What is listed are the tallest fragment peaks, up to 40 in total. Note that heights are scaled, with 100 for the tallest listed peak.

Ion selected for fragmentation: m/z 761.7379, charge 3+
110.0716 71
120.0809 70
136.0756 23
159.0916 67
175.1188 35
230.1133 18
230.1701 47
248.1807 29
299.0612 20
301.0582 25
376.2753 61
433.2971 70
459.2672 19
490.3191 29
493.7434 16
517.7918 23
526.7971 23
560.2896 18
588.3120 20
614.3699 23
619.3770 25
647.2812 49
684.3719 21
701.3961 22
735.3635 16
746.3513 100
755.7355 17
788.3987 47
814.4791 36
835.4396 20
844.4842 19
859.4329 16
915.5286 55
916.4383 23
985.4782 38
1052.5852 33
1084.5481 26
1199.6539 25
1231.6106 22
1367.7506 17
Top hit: (tmt)-GSGEADLGS(-h2o)VFHTLLEQGVR
Estimated confidence: probable, 90%
Calculated monoisotopic mass: 2282.1858 Da | Precursor error: +2.7 ppm | Matched intensity: 58% | Cleavages seen: 13 of 19 | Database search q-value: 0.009 | Precursor neutral mass: 2282.192 Da | Residues whose order the peaks leave open: G1-E4, A5-D6, Q17-V19
Assigned peaks: 175.1188 y1+, 459.2672 y4+, 588.3120 y5+, 701.3961 y6+, 814.4791 y7+, 915.5286 y8+, 1052.5852 y9+, 526.7971 y9++, 1199.6539 y10+, 1367.7506 y12+, 684.3719 y12++, 560.2896 b4+, 746.3513 b6+, 859.4329 b7+, 985.4782 b9+, 1084.5481 b10+, 1231.6106 b11+, 735.3635 b13++, 517.7918 y9-H2O++, 755.7355 p-H2O+++, 110.0716 imm H, 120.0809 imm F, 230.1701 whole tag

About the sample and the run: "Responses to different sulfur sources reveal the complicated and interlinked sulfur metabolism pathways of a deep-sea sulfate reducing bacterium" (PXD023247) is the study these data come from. Organism: Oceanidesulfovibrio marinus. Recorded for this sample: run type: fraction series; strain: CS1; material: cells. The enzyme used for digestion was trypsin. The mass spectrometer used was Q Exactive Plus, with HCD as the fragmentation method.